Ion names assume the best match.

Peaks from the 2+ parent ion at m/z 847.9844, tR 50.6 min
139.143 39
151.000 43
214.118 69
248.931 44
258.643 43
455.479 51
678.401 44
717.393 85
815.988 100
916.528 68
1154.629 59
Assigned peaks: y7 717.393 | y9 916.528 | y11 1154.629 | b2 214.118 | b6 678.401 | precursor-64(2+) 815.988
Match: VNITIHTAKPGM[+15.9949]VIGK
Chance of being right: 0.90
Could also be: -
Molecular formula: C75H131N21O21S
Monoisotopic mass: 1693.9549 Da
Error: -0.4 ppm
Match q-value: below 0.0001
From protein: Small ribosomal subunit protein uS3 (rpsC, A0ABM5M3U0)
Species: Bacillus atrophaeus
Observed mass: 1693.954 Da
Order not fixed by the main ion series: V1-N2, I3-I5, A8-K9, P10-K16

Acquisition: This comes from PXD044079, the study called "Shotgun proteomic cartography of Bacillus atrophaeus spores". In terms of species, the sample is from Bacillus atrophaeus ATCC 9372. Sample conditions: strain: ATCC 9372; material: spores; extract: SDS-PAGE single band, trypsin digest. Digested with trypsin. The mass spectrometer was Q Exactive HF.